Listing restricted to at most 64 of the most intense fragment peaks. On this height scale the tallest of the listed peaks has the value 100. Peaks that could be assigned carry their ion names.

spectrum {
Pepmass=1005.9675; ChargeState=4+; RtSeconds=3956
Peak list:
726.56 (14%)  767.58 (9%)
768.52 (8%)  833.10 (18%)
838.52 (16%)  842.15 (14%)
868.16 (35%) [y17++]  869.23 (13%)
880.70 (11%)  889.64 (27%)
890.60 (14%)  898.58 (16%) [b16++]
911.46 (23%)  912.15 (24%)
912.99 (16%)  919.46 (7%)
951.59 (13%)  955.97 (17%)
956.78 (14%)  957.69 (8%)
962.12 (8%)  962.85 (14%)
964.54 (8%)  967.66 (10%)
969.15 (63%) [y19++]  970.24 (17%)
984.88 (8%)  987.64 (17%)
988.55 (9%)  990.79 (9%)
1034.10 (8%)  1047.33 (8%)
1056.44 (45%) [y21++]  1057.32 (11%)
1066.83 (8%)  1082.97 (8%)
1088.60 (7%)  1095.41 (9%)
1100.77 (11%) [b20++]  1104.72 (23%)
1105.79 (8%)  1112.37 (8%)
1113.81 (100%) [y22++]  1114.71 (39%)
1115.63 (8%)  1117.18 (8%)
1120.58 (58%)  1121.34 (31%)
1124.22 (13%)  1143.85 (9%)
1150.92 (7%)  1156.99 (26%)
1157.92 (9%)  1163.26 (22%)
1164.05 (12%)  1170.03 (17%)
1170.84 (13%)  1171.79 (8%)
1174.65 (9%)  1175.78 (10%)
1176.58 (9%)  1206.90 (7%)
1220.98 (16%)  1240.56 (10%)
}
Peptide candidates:
* SDFFGPSQEHSAYQTIDSSDSPADPLASLENKGQAAPR	90%
Theoretical neutral mass: 4019.8409 Da; Intensity explained: 25%; From protein: Type-1 angiotensin II receptor-associated protein (Agtrap, Q642A2); Protein's organism: Rattus norvegicus; Residues whose order the peaks leave open: S1-I16, P22-R38

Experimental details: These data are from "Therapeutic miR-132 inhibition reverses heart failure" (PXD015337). Derived from Rattus norvegicus. Experimental condition: material: neonatal rat cardiomyocytes, membrane protein fraction. Digestion enzyme: trypsin. The mass spectrometer used for acquisition was Orbitrap Fusion Lumos. Low-resolution MS/MS; allow 0.5 m/z on fragment masses.